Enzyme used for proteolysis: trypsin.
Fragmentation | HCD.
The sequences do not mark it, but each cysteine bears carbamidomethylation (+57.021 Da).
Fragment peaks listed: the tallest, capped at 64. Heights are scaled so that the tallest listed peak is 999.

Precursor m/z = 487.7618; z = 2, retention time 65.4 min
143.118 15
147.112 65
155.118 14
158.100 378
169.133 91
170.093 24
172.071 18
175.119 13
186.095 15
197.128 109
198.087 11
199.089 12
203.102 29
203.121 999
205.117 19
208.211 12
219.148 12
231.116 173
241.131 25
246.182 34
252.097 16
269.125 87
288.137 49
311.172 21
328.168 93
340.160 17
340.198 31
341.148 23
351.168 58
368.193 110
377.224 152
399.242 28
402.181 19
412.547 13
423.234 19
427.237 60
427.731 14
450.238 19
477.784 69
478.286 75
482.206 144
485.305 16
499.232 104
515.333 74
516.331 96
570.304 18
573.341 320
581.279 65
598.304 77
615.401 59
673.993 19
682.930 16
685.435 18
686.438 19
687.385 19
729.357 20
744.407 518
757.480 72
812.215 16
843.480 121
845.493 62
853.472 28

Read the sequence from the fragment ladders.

The precursor appears at m/z 487.7618 with charge 2+; its neutral mass is 973.509 Da.

In the y series, reading runs from the C-terminus and begins at water plus a proton (19.018):
y1 147.112: +128.094 = K
y2 246.182: +99.070 = V
y3 377.224: +131.042 = M
y5 573.341: +196.117 = a gap (could be P + V, in either order)
y6 687.385: +114.044 = N
y7 744.407: +57.022 = G
y8 843.480: +99.073 = V
MH+ minus the last y ion: 131.04 = M

b ions read from the N-terminal end; the starting point is a proton (1.007):
b2 231.116: +230.109 = a gap (could be E + T, or M + V, in either order)
b3 288.137: +57.021 = G
b4 402.181: +114.044 = N
b5 499.232: +97.051 = P
b6 598.304: +99.072 = V
Interval from the last b ion to the full peptide (MH+ less H2O): 358.20 = a gap (residues unknown)

The spectrum matches MVGNPVMVK, whose calculated mass is 973.509 Da.

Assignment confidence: almost certain, 99%
Peak labels: y1 (147.11) | y2 (246.18) | y3 (377.22) | y5 (573.34) | y6 (687.39) | y7 (744.41) | y8 (843.48) | b2 (231.12) | b3 (288.14) | b4 (402.18) | b5 (499.23) | b6 (598.30) | b5-17 (482.21) | b6-17 (581.28) | a2 (203.12) | a6 (570.30) | internal PV-28 (169.13) | internal GN (172.07) | internal PV (197.13) | internal GNP (269.13) | internal NPV (311.17) | internal PVM (328.17) | internal VGNP (368.19) | internal PVMV (427.24)